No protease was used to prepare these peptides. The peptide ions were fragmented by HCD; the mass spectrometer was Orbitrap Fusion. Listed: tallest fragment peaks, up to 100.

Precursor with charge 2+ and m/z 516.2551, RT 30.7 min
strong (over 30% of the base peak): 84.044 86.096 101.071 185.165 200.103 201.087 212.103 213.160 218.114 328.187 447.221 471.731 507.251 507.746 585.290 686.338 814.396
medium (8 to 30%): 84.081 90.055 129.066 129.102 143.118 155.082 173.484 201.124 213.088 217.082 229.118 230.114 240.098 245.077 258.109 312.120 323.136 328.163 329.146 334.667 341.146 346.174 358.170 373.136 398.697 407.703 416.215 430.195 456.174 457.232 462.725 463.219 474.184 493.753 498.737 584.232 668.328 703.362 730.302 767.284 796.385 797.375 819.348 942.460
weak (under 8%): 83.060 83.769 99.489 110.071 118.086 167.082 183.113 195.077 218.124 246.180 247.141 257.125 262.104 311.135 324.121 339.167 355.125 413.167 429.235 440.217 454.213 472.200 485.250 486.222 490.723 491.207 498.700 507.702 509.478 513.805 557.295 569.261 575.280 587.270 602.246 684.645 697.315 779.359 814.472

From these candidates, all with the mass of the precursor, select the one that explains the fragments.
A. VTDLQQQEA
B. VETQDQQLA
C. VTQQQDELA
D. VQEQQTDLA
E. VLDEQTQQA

E
The number of matched b and y ions is 5 for A, 3 for B, 5 for C, 2 for D and 13 for E.

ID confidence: high, 99%
Assigned peaks:
ion	m/z
imm E-H2O	84.044
imm L/I	86.096
y1	90.055
imm Q	101.071
a2	185.165
y2-H2O	200.103
y2-NH3	201.087
internal LD-CO	201.124
internal QT-H2O	212.103
b2	213.160
internal DE-CO	217.082
y2	218.114
internal LD	229.118
internal QT	230.114
internal EQ-H2O	240.098
internal DE	245.077
internal QQ	257.125
internal EQ	258.109
y3-H2O	328.163
b3	328.187
y3-NH3	329.146
y3	346.174
internal DEQ-H2O	355.125
internal QTQ	358.170
internal DEQ	373.136
a4	429.235
y4-NH3	430.195
y4	447.221
b4	457.232
internal DEQT	474.184
internal LDEQ	486.222
prec-H2O++	507.251
prec-NH3++	507.746
a5	557.295
y5	575.280
b5	585.290
b6-H2O	668.328
b6	686.338
b7-H2O	796.385
b7-NH3	797.375
b7	814.396
y7	819.348
b8	942.460